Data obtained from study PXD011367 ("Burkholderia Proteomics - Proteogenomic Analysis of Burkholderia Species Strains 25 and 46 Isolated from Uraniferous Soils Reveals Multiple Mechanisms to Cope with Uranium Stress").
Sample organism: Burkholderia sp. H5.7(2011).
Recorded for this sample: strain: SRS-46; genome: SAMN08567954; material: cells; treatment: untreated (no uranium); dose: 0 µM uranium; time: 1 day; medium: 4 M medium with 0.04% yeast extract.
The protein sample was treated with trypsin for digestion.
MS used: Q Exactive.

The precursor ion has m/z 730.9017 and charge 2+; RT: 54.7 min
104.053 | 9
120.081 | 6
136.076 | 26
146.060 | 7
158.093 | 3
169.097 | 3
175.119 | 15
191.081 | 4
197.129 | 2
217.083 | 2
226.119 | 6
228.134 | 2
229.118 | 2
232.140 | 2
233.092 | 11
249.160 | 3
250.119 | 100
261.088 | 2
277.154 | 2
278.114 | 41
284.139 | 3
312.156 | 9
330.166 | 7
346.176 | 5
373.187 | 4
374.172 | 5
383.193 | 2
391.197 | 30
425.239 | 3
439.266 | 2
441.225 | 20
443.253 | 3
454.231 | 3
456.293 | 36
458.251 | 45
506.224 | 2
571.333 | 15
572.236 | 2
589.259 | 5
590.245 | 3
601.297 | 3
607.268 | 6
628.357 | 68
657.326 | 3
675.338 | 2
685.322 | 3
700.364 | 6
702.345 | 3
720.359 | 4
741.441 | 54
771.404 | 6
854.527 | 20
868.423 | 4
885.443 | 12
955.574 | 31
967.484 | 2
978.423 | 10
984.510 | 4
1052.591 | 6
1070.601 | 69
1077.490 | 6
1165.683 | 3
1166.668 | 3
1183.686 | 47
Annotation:
175.119: y1
458.251: y3
571.333: y4
628.357: y5
741.441: y6
854.527: y7
955.574: y8
1070.601: y9
1183.686: y10
278.114: b2
391.197: b3
506.224: b4
607.268: b5
720.359: b6
158.093: y1-17
441.225: y3-17
1052.591: y9-18
1165.683: y10-18
1166.668: y10-17
261.088: b2-17
373.187: b3-18
374.172: b3-17
589.259: b5-18
590.245: b5-17
702.345: b6-18
250.119: a2
217.083: internal DT
229.118: internal ID
249.160: internal YI-28
277.154: internal YI
284.139: internal PW
312.156: internal IDT-18
330.166: internal IDT
443.253: internal IDTL
136.076: immonium Y
Match: NYIDTLIGLPWR
Match confidence: 0.99
PTMs: none | Formula: C69H105N17O18 | Calculated monoisotopic mass: 1459.7823 Da | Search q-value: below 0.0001 | Observed mass: 1459.789 Da | Stretches of unproven order: N1-Y2, P10-W11